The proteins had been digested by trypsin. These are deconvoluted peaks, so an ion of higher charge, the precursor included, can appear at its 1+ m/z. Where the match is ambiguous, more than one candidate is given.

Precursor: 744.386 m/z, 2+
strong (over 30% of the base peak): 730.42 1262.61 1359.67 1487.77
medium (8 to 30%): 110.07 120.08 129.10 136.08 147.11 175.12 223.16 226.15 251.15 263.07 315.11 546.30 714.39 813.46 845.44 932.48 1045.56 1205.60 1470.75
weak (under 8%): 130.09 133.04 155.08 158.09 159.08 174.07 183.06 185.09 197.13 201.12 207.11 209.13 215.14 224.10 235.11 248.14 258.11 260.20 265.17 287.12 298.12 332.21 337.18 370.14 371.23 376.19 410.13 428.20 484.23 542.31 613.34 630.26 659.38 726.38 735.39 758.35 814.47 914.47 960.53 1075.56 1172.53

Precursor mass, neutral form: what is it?
1486.757 Da; that is (m/z − 1.00728) times 2.

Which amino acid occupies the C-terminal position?
Arginine, R.

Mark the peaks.
175.12	y1 +R
376.19	y4 +GGS
546.30	y6 +GL
659.38	y7 +L
730.42	y8 +A
845.44	y9 +D
932.48	y10 +S
1045.56	y11 +L
1205.60	y12 +C[+57.0215]
1262.61	y13 +G
1359.67	y14 +P
226.15	b2 +KP
758.35	b7
158.09	y1-NH3
914.47	y10-H2O
209.13	b2-NH3
265.17	b3-H2O
1487.77	precursor
315.11	internal-PGC[+57.0215]
428.20	internal-PGC[+57.0215]L
630.26	internal-PGC[+57.0215]LSD
133.04	immonium C(cam)

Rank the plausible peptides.
KPGC[+57.0215]LSDALGLGGSR [99%]